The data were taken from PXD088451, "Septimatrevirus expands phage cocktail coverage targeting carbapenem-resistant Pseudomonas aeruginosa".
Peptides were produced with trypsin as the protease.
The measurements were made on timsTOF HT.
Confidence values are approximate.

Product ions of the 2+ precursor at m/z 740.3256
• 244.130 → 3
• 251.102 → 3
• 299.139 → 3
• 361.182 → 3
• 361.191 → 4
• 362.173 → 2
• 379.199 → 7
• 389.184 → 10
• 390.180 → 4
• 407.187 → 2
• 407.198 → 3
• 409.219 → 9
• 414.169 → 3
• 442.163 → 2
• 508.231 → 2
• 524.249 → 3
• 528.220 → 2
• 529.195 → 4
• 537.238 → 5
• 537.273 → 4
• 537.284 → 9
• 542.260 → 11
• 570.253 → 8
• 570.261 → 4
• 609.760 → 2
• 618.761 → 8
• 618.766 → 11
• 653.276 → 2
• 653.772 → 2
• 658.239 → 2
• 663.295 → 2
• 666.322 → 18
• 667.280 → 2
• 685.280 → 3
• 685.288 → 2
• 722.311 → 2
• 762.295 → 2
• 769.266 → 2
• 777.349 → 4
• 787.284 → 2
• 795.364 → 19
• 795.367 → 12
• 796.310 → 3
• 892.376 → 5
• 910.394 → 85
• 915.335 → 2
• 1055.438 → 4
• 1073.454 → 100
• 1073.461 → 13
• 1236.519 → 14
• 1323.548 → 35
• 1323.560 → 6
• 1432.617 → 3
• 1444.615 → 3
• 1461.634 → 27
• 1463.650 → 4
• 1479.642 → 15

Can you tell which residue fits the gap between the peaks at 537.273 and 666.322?
They sit 129.049 apart, and that matches glutamate (E) (residue mass 129.043).

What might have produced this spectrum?
GVSYYDEEQYAR (prob. 0.99)

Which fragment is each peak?
244.130 = b_3; 251.102 = int(SY); 379.199 = a_4; 389.184 = b_4-H2O; 407.198 = b_4; 409.219 = y_3; 414.169 = int(SYY); 442.163 = int(YYD); 528.220 = y_8-H2O++; 529.195 = int(SYYD); 537.238 = y_8++; 537.273 = y_4; 542.260 = a_5; 570.253 = b_5; 609.760 = y_9-H2O++; 618.761 = y_9++; 653.276 = y_10-H2O++; 653.772 = y_10-NH3++; 666.322 = y_5; 667.280 = b_6-H2O; 685.280 = b_6; 777.349 = y_6-H2O; 795.364 = y_6; 796.310 = b_7-H2O; 892.376 = y_7-H2O; 910.394 = y_7; 1055.438 = y_8-H2O; 1073.454 = y_8; 1236.519 = y_9; 1323.548 = y_10; 1479.642 = p

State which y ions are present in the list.
y3, y4, y5, y6, y7, y8, y9 and y10.